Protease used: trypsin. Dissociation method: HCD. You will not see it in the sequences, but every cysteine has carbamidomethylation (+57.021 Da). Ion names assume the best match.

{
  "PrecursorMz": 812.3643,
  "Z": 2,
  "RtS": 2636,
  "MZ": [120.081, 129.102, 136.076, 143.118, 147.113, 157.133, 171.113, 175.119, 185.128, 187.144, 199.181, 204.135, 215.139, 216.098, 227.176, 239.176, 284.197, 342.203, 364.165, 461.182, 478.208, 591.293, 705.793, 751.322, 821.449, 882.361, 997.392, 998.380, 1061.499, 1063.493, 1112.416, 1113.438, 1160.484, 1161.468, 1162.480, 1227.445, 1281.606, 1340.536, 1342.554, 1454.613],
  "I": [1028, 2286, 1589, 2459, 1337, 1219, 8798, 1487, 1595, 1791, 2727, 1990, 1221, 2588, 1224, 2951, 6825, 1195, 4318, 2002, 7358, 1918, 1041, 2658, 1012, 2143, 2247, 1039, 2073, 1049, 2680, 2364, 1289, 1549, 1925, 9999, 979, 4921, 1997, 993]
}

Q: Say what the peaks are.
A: y1 +K at 147.113, y2 +G at 204.135, y3 +C at 364.165, y4 +N at 478.208, y5 +I at 591.293, y6 +C at 751.322, y7 +M at 882.361, y8 +D at 997.392, y9 +D at 1112.416, y10 +D at 1227.445, y11 +I at 1340.536, b2 +VA at 171.113, b3 +I at 284.197, y1-H2O at 129.102, y4-NH3 at 461.182, a2 at 143.118, int AI-CO at 157.133, int AI at 185.128, int II-CO at 199.181, int II at 227.176, int IID at 342.203

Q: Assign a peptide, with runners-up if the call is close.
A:
- VAIIDDDMCINCGK | near certain